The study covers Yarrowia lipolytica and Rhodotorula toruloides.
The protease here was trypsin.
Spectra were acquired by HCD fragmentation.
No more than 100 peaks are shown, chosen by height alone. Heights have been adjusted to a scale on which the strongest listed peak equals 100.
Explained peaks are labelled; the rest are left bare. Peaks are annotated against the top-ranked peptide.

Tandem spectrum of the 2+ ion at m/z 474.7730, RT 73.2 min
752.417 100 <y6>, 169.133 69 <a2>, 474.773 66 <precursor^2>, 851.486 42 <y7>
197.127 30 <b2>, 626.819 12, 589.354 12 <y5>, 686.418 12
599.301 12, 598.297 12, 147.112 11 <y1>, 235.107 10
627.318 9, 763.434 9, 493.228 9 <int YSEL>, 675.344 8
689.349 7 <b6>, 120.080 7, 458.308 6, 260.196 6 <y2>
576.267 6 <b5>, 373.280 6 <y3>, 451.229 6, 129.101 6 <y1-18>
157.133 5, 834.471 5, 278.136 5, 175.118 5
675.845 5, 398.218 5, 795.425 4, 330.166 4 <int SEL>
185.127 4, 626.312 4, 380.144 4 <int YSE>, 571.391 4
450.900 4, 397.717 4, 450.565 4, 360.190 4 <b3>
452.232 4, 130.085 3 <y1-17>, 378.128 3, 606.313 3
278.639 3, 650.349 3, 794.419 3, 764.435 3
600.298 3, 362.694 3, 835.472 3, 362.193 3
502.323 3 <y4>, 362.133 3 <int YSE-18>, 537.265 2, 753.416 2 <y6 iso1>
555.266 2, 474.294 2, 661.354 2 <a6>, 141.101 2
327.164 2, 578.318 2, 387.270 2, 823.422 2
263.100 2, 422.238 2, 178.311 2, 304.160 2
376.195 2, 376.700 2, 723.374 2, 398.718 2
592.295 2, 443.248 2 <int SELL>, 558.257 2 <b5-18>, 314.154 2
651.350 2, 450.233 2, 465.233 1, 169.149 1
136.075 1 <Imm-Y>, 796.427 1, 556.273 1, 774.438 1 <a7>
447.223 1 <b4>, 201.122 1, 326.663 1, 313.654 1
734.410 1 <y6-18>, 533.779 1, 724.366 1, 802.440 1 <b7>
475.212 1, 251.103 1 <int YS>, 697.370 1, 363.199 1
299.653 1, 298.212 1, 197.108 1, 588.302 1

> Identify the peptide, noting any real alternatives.
PVYSELLK, 0.99

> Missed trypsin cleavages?
Zero.

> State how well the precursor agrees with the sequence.
A theoretical m/z of 474.7737 puts the error at -1.4 ppm.

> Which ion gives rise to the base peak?
The ion at m/z 752.417 is y6, corresponding to the last 6 residues (YSELLK), charge 1+.